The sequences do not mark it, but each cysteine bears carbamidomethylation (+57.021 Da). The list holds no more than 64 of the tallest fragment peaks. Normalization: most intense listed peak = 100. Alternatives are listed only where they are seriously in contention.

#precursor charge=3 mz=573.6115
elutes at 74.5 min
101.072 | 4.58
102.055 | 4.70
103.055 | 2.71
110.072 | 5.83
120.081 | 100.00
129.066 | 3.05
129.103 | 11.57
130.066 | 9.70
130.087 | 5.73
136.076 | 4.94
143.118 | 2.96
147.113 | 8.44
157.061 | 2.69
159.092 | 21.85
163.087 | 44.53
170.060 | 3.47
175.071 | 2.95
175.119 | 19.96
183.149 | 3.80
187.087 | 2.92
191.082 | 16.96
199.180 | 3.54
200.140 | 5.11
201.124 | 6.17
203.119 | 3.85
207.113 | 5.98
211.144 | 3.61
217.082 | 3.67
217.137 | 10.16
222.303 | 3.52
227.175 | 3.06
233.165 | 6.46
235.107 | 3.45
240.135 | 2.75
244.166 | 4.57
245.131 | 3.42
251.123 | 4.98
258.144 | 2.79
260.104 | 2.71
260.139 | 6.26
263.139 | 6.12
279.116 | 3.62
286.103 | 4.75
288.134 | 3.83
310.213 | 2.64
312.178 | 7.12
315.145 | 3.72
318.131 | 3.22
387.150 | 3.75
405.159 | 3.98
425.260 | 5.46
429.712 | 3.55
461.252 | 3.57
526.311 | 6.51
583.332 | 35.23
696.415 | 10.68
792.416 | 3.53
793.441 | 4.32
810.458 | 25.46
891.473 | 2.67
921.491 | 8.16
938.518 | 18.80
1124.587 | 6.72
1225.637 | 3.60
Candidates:
- [Carbamyl]-FSSETWQNLGTLHR (confidence 99%)
PTMs: carbamylation on the N-terminus; Formula: C75H111N23O24; Mass error: -2.7 ppm; Matched intensity: 70%; Cleavages seen: 11 of 13; From protein: Putative protein-lysine deacylase ABHD14B (ABHD14B, Q96IU4); Precursor neutral mass: 1717.813 Da
Ion assignments: [(101.072, "Imm-Q"), (102.055, "Imm-E"), (110.072, "Imm-H"), (120.081, "Imm-F"), (157.061, "int. SS-H2O"), (159.092, "Imm-W"), (163.087, "a1"), (175.071, "int. SS"), (175.119, "y1"), (191.082, "b1"), (217.082, "int. SE"), (260.104, "b2-H2O"), (260.139, "int. TW-CO"), (288.134, "int. TW"), (312.178, "y2"), (315.145, "int. WQ"), (318.131, "int. SET"), (405.159, "int. SSET"), (425.260, "y3"), (461.252, "y8-NH3²⁺"), (526.311, "y4"), (583.332, "y5"), (696.415, "y6"), (810.458, "y7"), (921.491, "y8-NH3"), (938.518, "y8"), (1124.587, "y9"), (1225.637, "y10")]

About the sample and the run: Source organism: Homo sapiens. The sample: material: liver tissue; method: LC-MS/MS, Q Exactive HF. Proteins were proteolysed with trypsin. MS/MS fragmentation: HCD.